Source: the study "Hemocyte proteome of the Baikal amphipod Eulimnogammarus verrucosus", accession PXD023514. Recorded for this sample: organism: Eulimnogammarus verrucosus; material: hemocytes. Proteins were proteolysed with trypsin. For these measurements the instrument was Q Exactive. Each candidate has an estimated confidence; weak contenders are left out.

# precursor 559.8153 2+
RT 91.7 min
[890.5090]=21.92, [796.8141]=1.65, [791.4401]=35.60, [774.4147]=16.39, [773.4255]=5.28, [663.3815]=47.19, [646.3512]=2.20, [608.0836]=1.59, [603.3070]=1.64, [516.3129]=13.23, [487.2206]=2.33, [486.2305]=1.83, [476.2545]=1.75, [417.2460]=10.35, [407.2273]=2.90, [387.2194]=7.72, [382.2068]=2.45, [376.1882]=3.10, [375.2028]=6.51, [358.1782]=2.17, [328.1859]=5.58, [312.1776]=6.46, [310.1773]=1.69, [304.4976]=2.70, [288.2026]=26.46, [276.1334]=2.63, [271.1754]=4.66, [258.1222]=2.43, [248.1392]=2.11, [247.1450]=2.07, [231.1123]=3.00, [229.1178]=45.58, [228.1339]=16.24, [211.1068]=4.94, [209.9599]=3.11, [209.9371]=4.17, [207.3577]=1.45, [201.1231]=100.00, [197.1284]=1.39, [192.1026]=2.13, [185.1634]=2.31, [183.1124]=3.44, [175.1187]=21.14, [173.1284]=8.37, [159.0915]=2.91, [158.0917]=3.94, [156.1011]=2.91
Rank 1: DIVQFVELR
Probability correct: 99%
Modified residues: none
Molecular formula: C51H83N13O15
Calculated mass: 1117.6132 Da
Error: +2.6 ppm
Matched intensity: 87%
Backbone bonds with an ion: 7 of 8
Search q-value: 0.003
Order not shown by the fragments: D1-I2
Explained peaks:
201.1231 a2
663.3815 y5
229.1178 b2
791.4401 y6
288.2026 y2
890.5090 y7
175.1187 y1
774.4147 y6-NH3
228.1339 internal-VQ
516.3129 y4
417.2460 y3
387.2194 y6-H2O++
375.2028 internal-VQF
328.1859 b3
773.4255 y6-H2O
211.1068 b2-H2O
271.1754 y2-NH3
158.0917 y1-NH3
376.1882 internal-FVE
276.1334 internal-QF
646.3512 y5-NH3
358.1782 internal-FVE-H2O
248.1392 internal-QF-CO
247.1450 internal-FV
310.1773 b3-H2O
603.3070 b5